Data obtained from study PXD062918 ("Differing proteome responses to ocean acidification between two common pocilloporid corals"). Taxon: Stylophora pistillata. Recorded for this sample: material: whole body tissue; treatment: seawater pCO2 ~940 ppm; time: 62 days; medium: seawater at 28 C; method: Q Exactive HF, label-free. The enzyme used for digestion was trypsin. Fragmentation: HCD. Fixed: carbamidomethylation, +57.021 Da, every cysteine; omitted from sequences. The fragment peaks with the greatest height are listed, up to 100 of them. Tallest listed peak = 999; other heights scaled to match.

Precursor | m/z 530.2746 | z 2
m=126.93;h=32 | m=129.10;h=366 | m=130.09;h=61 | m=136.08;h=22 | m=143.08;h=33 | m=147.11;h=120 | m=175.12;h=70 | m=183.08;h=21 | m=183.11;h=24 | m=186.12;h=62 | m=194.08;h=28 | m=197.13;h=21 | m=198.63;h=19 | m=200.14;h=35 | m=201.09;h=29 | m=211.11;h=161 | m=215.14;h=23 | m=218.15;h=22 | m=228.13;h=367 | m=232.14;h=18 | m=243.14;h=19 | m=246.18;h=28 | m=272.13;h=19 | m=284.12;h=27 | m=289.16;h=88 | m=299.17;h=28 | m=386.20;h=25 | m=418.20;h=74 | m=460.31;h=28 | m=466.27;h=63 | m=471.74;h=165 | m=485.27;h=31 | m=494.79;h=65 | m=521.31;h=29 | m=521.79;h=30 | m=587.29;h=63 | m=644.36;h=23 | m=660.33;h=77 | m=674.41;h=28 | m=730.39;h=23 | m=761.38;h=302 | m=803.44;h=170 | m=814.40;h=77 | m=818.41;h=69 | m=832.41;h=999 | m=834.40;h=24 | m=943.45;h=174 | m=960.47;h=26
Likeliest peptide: VQATELENR [almost certain]
Molecular formula: C43H74N14O17
Theoretical neutral mass: 1058.5356 Da
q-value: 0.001
Protein's organism: Stylophora pistillata
Neutral mass: 1058.535 Da
Residues the ladder does not order: E5-L6
Ion assignments: y1 at 175.12, a2 at 200.14, b2-NH3 at 211.11, b2 at 228.13, y2 at 289.16, b3 at 299.17, y3 at 418.20, y8-H2O(2+) at 471.74, y5 at 660.33, y6 at 761.38, y7-H2O at 814.40, y7 at 832.41, y8-NH3 at 943.45, y8 at 960.47